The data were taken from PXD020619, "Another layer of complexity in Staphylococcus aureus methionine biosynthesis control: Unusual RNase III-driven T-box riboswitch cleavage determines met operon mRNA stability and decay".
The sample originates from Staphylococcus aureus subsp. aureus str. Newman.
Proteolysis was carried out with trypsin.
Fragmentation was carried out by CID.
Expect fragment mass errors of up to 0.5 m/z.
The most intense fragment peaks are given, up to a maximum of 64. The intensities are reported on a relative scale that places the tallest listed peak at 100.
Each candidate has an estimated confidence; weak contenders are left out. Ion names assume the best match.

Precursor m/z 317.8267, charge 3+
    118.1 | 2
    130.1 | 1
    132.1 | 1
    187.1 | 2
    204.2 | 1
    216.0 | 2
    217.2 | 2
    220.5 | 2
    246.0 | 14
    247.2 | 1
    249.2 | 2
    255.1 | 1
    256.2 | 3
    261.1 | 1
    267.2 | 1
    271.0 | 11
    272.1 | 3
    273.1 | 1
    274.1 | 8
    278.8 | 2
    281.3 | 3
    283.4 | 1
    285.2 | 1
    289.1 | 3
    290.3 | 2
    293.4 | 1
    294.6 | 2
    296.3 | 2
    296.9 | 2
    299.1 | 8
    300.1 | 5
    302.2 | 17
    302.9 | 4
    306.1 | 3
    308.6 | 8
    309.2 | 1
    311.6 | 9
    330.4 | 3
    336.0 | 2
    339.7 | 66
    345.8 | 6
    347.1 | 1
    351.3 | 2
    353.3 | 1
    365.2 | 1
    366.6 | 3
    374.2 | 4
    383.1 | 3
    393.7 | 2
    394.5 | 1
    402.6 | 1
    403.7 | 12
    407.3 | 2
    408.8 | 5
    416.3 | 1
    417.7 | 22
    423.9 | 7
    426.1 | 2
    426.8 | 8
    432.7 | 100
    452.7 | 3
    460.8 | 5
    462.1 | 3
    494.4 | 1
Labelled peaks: {"y3 +QHV": 383.1, "y5(2+) +R(+10)E": 339.7, "y6(2+) +W": 432.7, "b2 +SW": 274.1, "b6(2+)": 417.7, "a2": 246.0}
Suggested sequence: SWR(+10)EQHV
ID confidence: 99%
Modifications: a heavy SILAC label on R3
Elemental formula: C35[13C]6H60N10[15N]4O12
Calculated mass: 950.4598 Da
Precursor error: -1.6 ppm
Bond coverage: 4 of 6
Species: Staphylococcus aureus
Precursor neutral mass: 950.458 Da
Order not fixed by the main ion series: R3-E4, Q5-H6